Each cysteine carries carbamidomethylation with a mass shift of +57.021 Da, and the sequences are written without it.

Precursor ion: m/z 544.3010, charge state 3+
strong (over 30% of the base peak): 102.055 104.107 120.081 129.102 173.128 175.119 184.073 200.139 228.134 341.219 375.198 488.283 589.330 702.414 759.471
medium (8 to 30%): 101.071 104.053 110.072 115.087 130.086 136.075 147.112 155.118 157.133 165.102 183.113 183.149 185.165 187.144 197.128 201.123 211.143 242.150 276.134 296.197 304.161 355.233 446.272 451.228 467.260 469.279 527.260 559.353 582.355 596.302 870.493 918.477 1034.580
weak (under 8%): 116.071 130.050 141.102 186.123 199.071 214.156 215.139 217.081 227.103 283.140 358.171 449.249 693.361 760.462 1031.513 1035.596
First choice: NLLQIMSELTLAER
Confidence: 99%
Runners-up: n/a
PTMs: none | Formula: C70H123N19O23S | Calculated monoisotopic mass: 1629.8760 Da | Precursor error: +3.2 ppm | Share of listed intensity explained: 39% | Bonds covered: 10 of 13 | Protein match: HECT-type E3 ubiquitin transferase (NCU09866, V5IM79) | Protein positions: 1926-1939 | Organism: Neurospora crassa | Precursor neutral mass: 1629.881 Da | Order taken from the database: N1-L2, M6-E8
Matched peaks: [(589.330, "y5"), (200.139, "a2"), (375.198, "y3"), (175.119, "y1"), (488.283, "y4"), (228.134, "b2"), (341.219, "b3"), (702.414, "y6"), (102.055, "immonium E"), (104.053, "immonium M"), (469.279, "b4"), (355.233, "int. LLQ"), (582.355, "b5"), (101.071, "immonium Q"), (304.161, "y2"), (358.171, "y3-NH3"), (1031.513, "y9-H2O")]

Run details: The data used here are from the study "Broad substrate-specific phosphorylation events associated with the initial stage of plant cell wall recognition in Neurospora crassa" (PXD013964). Sample: Neurospora crassa. Sample conditions: strain: FGSC 2489; genotype: wild type; medium: Vogel's salts, pre-grown on 2% sucrose; treatment: glucomannodextrins; dose: 2 mM; time: 2 minute. The peptides come from proteins digested with trypsin. Note that the instrument was Q Exactive.